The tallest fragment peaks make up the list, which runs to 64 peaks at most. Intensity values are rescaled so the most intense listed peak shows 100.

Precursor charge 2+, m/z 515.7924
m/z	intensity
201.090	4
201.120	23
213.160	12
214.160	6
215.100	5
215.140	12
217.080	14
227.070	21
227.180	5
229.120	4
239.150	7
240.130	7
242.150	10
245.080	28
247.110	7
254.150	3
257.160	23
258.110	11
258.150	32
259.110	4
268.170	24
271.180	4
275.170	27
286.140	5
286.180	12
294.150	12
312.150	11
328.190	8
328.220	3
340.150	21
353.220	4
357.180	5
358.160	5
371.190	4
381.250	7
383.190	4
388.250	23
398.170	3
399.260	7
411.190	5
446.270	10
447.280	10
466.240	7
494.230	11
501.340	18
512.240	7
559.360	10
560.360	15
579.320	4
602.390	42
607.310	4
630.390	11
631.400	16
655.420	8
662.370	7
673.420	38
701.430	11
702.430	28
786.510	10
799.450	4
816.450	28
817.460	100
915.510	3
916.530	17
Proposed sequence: EDLATLIQK, 0.99
Monoisotopic mass: 1029.5706 Da
Precursor mass error: -0.4 ppm
Cleavages seen: 6 of 8
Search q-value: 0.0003
From protein: Unconventional myosin-Ib (Myo1b, Q05096)
Protein positions: 705-713
Neutral mass: 1029.570 Da
Peptide ends: one end was not made by the enzyme
Fragment ions:
- a2, 217.080
- b2-H2O, 227.070
- b2, 245.080
- y2-H2O, 257.160
- y2-NH3, 258.150
- y2, 275.170
- int TLI, 328.220
- b3-H2O, 340.150
- b3, 358.160
- y3, 388.250
- int LATL, 399.260
- b4-H2O, 411.190
- y4, 501.340
- b5-H2O, 512.240
- y5, 602.390
- y6-H2O, 655.420
- y6, 673.420
- y7, 786.510

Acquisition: The sample originates from Rattus norvegicus. The proteins were cleaved with trypsin. Spectra from Q Exactive HF-X.